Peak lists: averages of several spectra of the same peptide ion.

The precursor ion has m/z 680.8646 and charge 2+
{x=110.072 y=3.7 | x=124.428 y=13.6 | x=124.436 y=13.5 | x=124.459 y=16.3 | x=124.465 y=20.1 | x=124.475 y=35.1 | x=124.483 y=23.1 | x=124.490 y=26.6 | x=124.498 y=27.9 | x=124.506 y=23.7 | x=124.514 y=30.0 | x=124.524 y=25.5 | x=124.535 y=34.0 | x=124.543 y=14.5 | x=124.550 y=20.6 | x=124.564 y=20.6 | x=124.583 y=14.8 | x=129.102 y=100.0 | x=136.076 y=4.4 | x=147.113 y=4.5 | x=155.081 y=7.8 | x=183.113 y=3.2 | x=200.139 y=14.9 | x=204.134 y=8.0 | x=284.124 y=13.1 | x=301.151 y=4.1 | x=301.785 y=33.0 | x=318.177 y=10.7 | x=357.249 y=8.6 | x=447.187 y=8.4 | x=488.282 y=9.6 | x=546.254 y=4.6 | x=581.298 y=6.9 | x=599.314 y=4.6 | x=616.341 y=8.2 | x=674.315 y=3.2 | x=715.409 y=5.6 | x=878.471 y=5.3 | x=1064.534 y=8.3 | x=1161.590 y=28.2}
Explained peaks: y1 at 147.11, y2 at 204.13, y3 at 318.18, y5 at 488.28, y6 at 616.34, y7 at 715.41, y8 at 878.47, y10 at 1064.53, y11 at 1161.59, y11(2+) at 581.30, b2 at 200.14, y1-H2O at 129.10, y3-NH3 at 301.15, y6-NH3 at 599.31, b2-NH3 at 183.11, Y immonium at 136.08
Leading candidate: AKPGEYVQGINGK (99%)
Elemental formula: C60H97N17O19; Backbone bonds with an ion: 9 of 12; From protein: Probable chaperone-like protein YdbL (ydbL, P76076); Protein's organism: Escherichia coli; Residues whose order the peaks leave open: A1-K2, G4-E5, G9-I10

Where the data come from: Derived from Escherichia coli. Fragmented by HCD.